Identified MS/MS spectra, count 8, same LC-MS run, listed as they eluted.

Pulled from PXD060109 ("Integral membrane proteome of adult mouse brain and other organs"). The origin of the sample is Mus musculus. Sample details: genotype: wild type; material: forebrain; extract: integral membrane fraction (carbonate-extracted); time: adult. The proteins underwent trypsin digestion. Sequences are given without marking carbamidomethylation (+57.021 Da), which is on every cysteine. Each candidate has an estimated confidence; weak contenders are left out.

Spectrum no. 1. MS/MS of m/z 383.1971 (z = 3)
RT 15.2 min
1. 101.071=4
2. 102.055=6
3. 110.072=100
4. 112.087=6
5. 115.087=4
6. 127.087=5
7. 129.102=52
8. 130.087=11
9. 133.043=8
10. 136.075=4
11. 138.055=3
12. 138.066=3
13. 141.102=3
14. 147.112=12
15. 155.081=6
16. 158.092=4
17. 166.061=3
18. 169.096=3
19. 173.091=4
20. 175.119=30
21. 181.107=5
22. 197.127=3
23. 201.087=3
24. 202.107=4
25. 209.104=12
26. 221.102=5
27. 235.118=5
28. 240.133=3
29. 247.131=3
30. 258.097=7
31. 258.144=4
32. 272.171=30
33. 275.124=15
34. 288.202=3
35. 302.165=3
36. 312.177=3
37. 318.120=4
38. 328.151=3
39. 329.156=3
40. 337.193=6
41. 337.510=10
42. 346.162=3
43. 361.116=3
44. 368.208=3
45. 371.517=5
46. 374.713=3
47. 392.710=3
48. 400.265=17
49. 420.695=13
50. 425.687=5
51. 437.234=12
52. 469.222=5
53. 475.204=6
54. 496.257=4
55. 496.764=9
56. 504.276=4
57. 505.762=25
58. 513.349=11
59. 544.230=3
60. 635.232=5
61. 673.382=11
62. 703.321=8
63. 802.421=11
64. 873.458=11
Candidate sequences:
1. HHAECLKPR - 99%
Mods: only the fixed ones | Elemental formula: C48H78N18O13S | From protein: Prickle-like protein 2 (Prickle2, Q80Y24) | Position in protein: 186-194
Assignments:
| m/z | ion |
|---|---|
| 102.055 | imm(E) |
| 110.072 | imm(H) |
| 112.087 | imm(R-NH3) |
| 133.043 | imm(C(cam)) |
| 138.066 | b2++ |
| 158.092 | y1-NH3 |
| 173.091 | internal AE-CO |
| 175.119 | y1 |
| 181.107 | internal HA-CO |
| 201.087 | internal AE |
| 209.104 | internal HA |
| 247.131 | a2 |
| 272.171 | y2 |
| 275.124 | b2 |
| 318.120 | b5++ |
| 328.151 | b3-H2O |
| 337.193 | y5++ |
| 337.510 | y8+++ |
| 346.162 | b3 |
| 361.116 | internal AEC |
| 392.710 | y6-H2O++ |
| 400.265 | y3 |
| 437.234 | y7++ |
| 475.204 | b4 |
| 505.762 | y8++ |
| 513.349 | y4 |
| 635.232 | b5 |
| 673.382 | y5 |
| 802.421 | y6 |
| 873.458 | y7 |

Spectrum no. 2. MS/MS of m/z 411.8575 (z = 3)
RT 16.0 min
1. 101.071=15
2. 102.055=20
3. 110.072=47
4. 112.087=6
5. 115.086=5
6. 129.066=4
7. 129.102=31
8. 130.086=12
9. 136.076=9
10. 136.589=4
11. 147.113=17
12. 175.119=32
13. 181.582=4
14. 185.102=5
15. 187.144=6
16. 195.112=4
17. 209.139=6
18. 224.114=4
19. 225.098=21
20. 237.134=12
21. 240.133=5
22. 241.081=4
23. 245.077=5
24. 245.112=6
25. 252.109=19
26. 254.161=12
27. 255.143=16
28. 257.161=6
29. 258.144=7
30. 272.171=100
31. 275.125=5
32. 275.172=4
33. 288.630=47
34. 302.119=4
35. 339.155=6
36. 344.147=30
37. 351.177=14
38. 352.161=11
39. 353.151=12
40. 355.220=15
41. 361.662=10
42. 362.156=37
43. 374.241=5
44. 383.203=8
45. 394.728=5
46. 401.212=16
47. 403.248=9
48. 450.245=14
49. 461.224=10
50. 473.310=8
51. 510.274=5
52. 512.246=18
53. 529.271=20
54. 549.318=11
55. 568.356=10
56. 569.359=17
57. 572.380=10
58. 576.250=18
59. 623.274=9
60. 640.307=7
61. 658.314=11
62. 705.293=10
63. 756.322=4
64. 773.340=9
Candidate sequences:
1. SHHVDEQEPR - 99%
Mods: none | Elemental formula: C50H76N18O19 | From protein: Rho GTPase-activating protein 39 (Arhgap39, P59281) | Position in protein: 11-20
Assignments:
| m/z | ion |
|---|---|
| 101.071 | imm(Q) |
| 102.055 | imm(E) |
| 110.072 | imm(H) |
| 112.087 | imm(R-NH3) |
| 136.589 | y2++ |
| 175.119 | y1 |
| 181.582 | b3++ |
| 209.139 | internal HV-CO |
| 225.098 | b2 |
| 237.134 | internal HV |
| 245.077 | internal DE |
| 254.161 | y2-H2O |
| 255.143 | y2-NH3 |
| 272.171 | y2 |
| 275.125 | internal HH |
| 288.630 | b5++ |
| 344.147 | b3-H2O |
| 352.161 | internal HVD |
| 353.151 | b6++ |
| 362.156 | b3 |
| 383.203 | y3-H2O |
| 401.212 | y3 |
| 461.224 | b4 |
| 512.246 | y4-NH3 |
| 529.271 | y4 |
| 576.250 | b5 |
| 640.307 | y5-H2O |
| 658.314 | y5 |
| 705.293 | b6 |
| 773.340 | y6 |
Another precursor seems to contribute: GGHVVVQK [z=2] - y1 147.113, b3 252.109, y2 275.172, b4 351.177, y3 374.241, b5 450.245, y4 473.310

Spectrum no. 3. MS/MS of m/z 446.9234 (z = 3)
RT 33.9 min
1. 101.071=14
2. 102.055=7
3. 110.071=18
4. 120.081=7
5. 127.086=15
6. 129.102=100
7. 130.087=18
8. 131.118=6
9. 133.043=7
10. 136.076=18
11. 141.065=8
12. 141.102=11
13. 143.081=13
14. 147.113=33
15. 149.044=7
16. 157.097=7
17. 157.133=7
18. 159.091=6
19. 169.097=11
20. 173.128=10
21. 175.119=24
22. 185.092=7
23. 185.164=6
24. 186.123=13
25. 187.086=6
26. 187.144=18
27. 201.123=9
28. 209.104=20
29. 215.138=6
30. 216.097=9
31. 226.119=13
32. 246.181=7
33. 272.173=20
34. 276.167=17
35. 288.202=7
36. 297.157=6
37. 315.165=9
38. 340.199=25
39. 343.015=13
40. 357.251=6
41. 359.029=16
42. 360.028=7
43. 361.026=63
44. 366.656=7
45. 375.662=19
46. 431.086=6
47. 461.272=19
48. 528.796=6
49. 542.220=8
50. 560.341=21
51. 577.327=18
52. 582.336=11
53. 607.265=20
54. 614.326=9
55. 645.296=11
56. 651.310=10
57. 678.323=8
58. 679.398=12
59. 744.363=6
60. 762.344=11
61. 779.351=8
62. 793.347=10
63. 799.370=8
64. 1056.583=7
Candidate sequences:
1. GKPSCGLGPKPLK - 90%
Mods: only the fixed ones | Elemental formula: C59H103N17O16S | From protein: DnaJ homolog subfamily C member 16 (Dnajc16, Q80TN4) | Position in protein: 730-742
Assignments:
| m/z | ion |
|---|---|
| 129.102 | y1-H2O |
| 130.087 | y1-NH3 |
| 133.043 | imm(C(cam)) |
| 147.113 | y1 |
| 169.097 | b2-NH3 |
| 186.123 | b2 |
| 357.251 | y3 |
| 528.796 | y10++ |
| 577.327 | y11++ |
| 1056.583 | y10 |

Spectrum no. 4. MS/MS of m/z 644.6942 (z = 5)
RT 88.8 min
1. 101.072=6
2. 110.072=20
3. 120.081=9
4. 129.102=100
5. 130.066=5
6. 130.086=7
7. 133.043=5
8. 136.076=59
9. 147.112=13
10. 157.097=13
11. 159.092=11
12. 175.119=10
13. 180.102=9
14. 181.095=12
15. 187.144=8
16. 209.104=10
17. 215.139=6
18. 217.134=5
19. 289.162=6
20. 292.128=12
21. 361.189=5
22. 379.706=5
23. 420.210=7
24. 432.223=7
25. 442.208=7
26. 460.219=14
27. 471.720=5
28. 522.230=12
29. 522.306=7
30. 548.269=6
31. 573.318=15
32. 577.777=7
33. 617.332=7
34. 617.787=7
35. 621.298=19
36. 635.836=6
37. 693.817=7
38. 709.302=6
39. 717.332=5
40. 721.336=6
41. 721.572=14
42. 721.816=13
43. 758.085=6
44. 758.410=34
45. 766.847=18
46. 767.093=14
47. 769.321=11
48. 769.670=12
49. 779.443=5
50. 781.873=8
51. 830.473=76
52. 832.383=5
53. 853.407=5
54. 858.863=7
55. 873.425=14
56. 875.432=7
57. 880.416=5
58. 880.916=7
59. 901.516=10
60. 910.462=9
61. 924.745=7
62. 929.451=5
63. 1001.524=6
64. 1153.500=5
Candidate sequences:
1. GVYQSEHLFESDHQSGAWCKDPLQASDK - 90%
Mods: only the fixed ones | Elemental formula: C139H203N39O48S | From protein: Adhesion G protein-coupled receptor L3 (Adgrl3, Q80TS3) | Position in protein: 209-236
Assignments:
| m/z | ion |
|---|---|
| 101.072 | imm(Q) |
| 110.072 | imm(H) |
| 120.081 | imm(F) |
| 129.102 | a2 |
| 130.086 | y1-NH3 |
| 133.043 | imm(C(cam)) |
| 136.076 | imm(Y) |
| 147.112 | y1 |
| 157.097 | b2 |
| 159.092 | imm(W) |
| 292.128 | internal YQ |
| 379.706 | y7++ |
| 420.210 | y4 |
| 548.269 | y5 |
| 758.410 | y7 |
| 781.873 | y14++ |
| 873.425 | y8 |
| 924.745 | y24+++ |
| 1001.524 | y9 |
| 1153.500 | y20++ |

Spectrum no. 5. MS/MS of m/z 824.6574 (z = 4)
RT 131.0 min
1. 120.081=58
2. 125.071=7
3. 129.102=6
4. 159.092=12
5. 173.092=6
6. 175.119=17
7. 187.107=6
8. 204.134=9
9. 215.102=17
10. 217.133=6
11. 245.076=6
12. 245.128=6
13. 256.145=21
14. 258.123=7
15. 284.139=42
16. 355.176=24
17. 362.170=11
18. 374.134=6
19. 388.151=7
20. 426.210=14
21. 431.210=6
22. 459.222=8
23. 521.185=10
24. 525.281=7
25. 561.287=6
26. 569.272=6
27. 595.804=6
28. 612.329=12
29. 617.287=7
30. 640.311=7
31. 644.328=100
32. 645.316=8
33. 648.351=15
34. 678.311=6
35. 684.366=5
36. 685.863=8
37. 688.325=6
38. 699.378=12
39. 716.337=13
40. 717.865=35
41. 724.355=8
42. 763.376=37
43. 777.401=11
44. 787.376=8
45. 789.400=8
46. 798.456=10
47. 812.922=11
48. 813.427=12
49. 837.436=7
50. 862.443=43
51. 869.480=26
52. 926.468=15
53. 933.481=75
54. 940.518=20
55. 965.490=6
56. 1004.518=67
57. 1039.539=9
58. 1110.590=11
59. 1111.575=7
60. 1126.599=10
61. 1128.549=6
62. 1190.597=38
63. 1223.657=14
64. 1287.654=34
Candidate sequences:
1. EAFCLSHQEVATANLAWASVAIHQVQVCR - 90%
Mods: only the fixed ones | Elemental formula: C143H223N43O43S2
Assignments:
| m/z | ion |
|---|---|
| 120.081 | imm(F) |
| 159.092 | imm(W) |
| 173.092 | a2 |
| 175.119 | y1 |
| 644.328 | y5-NH3 |
| 678.311 | b12-H2O++ |
| 684.366 | y12++ |
| 777.401 | y13++ |
| 789.400 | y6 |
| 812.922 | y14++ |
| 813.427 | y14++ 13C |
| 869.480 | y15++ |
| 926.468 | y7 |
| 1039.539 | y8 |
| 1110.590 | y9 |

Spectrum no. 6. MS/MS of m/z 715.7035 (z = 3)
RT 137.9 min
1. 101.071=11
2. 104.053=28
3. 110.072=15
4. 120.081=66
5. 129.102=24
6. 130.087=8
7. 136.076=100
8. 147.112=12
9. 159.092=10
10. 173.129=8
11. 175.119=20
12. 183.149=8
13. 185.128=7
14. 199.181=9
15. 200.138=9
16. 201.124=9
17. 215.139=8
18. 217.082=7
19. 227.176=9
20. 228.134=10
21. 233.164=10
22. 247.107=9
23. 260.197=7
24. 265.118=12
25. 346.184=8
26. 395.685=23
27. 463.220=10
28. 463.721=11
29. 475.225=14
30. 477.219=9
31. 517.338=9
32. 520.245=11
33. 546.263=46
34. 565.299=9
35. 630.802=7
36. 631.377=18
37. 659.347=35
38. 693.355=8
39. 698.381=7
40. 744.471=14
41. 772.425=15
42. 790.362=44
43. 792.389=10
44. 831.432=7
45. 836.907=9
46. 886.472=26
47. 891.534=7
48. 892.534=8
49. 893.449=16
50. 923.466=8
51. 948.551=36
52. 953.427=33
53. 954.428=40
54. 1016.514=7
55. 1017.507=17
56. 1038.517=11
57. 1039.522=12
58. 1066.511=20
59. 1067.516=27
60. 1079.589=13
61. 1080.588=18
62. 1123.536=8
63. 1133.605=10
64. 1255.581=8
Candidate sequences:
1. RHFFSDYLMGFINSGILK - 99%
Mods: none | Elemental formula: C101H149N25O25S | From protein: Lymphocyte antigen 6H (Ly6h, Q9WUC3) | Position in protein: 81-98
Assignments:
| m/z | ion |
|---|---|
| 104.053 | imm(M) |
| 110.072 | imm(H) |
| 120.081 | imm(F) |
| 129.102 | y1-H2O |
| 130.087 | y1-NH3 |
| 136.076 | imm(Y) |
| 147.112 | y1 |
| 199.181 | internal IL-CO |
| 200.138 | internal IN-CO |
| 227.176 | internal IL |
| 228.134 | internal IN |
| 260.197 | y2 |
| 395.685 | b6++ |
| 477.219 | b7++ |
| 517.338 | y5 |
| 631.377 | y6 |
| 744.471 | y7 |
| 790.362 | b6 |
| 891.534 | y8 |
| 892.534 | y8 13C |
| 948.551 | y9 |
| 953.427 | b7 |
| 1038.517 | a8 |
| 1039.522 | a8 13C |
| 1066.511 | b8 |
| 1079.589 | y10 |

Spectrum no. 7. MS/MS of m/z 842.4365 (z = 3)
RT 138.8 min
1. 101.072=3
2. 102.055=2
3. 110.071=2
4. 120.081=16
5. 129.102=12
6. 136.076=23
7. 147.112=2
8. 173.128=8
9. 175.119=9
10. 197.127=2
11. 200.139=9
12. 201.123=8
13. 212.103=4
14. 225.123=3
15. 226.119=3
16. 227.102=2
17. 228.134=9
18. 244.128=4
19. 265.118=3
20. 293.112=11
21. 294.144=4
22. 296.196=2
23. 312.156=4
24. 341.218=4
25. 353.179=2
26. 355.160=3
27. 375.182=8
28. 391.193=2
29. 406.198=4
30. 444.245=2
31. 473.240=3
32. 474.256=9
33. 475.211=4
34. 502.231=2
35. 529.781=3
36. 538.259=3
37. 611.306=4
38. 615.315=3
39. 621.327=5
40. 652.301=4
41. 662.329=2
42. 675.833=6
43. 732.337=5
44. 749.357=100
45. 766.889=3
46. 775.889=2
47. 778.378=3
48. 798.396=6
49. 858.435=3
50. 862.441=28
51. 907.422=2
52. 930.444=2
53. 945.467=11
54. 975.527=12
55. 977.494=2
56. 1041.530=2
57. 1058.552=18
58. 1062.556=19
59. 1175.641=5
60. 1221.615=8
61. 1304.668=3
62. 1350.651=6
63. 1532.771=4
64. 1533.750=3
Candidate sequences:
1. SLDKPEQFLYELSLIPNFSER - 99%
Mods: none | Elemental formula: C116H177N27O36 | From protein: Formin-2 (Fmn2, Q9JL04) | Position in protein: 1286-1306
Assignments:
| m/z | ion |
|---|---|
| 101.072 | imm(Q) |
| 102.055 | imm(E) |
| 120.081 | imm(F) |
| 136.076 | imm(Y) |
| 173.128 | a2 |
| 175.119 | y1 |
| 201.123 | b2 |
| 212.103 | internal PN |
| 227.102 | internal PE |
| 244.128 | internal DK |
| 265.118 | internal YE-CO |
| 293.112 | internal YE |
| 355.160 | internal PEQ |
| 375.182 | y6++ |
| 391.193 | y3 |
| 406.198 | internal LYE |
| 444.245 | b4 |
| 473.240 | b8++ |
| 502.231 | internal PEQF |
| 529.781 | b9++ |
| 538.259 | y4 |
| 611.306 | b10++ |
| 615.315 | internal PEQFL |
| 652.301 | y5 |
| 675.833 | b11++ |
| 732.337 | y6-NH3 |
| 749.357 | y6 |
| 766.889 | b13-H2O++ |
| 775.889 | b13++ |
| 778.378 | internal PEQFLY |
| 798.396 | b7 |
| 862.441 | y7 |
| 945.467 | b8 |
| 975.527 | y8 |
| 1041.530 | y17++ |
| 1058.552 | b9 |
| 1062.556 | y9 |
| 1175.641 | y10 |
| 1221.615 | b10 |
| 1350.651 | b11 |
| 1532.771 | b13-H2O |
| 1533.750 | b13-NH3 |

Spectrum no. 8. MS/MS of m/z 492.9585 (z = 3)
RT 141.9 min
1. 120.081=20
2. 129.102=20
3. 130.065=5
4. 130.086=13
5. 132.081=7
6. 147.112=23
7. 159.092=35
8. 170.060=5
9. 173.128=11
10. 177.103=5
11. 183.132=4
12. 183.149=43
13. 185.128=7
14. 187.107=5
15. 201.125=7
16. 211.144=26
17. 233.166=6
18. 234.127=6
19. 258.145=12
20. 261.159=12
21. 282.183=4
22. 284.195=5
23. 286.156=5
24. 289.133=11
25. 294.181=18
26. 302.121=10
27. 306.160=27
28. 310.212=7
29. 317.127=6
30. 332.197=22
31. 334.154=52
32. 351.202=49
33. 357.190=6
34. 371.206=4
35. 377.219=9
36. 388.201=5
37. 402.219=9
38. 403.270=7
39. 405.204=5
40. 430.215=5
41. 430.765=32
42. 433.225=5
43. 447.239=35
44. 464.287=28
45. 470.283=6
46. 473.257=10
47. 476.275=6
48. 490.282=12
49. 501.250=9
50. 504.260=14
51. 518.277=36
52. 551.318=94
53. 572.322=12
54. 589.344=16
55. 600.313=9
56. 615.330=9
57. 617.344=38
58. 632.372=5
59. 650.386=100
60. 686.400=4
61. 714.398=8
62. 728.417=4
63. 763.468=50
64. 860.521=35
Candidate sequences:
1. WFLAVPLVSLGFK - 99%
Mods: none | Elemental formula: C76H113N15O15 | From protein: NADH dehydrogenase [ubiquinone] 1 alpha subcomplex subunit 9, mitochondrial (Ndufa9, Q9DC69) | Position in protein: 222-234
Assignments:
| m/z | ion |
|---|---|
| 120.081 | imm(F) |
| 129.102 | y1-H2O |
| 130.086 | y1-NH3 |
| 147.112 | y1 |
| 159.092 | imm(W) |
| 173.128 | internal SL-CO |
| 183.149 | internal PL-CO |
| 185.128 | internal LA |
| 187.107 | internal VS |
| 201.125 | internal SL |
| 211.144 | internal PL |
| 233.166 | internal FL-CO |
| 258.145 | internal SLG |
| 261.159 | internal FL |
| 284.195 | internal LAV |
| 294.181 | y2 |
| 306.160 | a2 |
| 310.212 | internal VPL |
| 332.197 | internal FLA |
| 334.154 | b2 |
| 351.202 | y3 |
| 430.765 | y8++ |
| 447.239 | b3 |
| 464.287 | y4 |
| 490.282 | a4 |
| 518.277 | b4 |
| 551.318 | y5 |
| 617.344 | b5 |
| 632.372 | y6-H2O |
| 650.386 | y6 |
| 686.400 | a6 |
| 714.398 | b6 |
| 763.468 | y7 |
| 860.521 | y8 |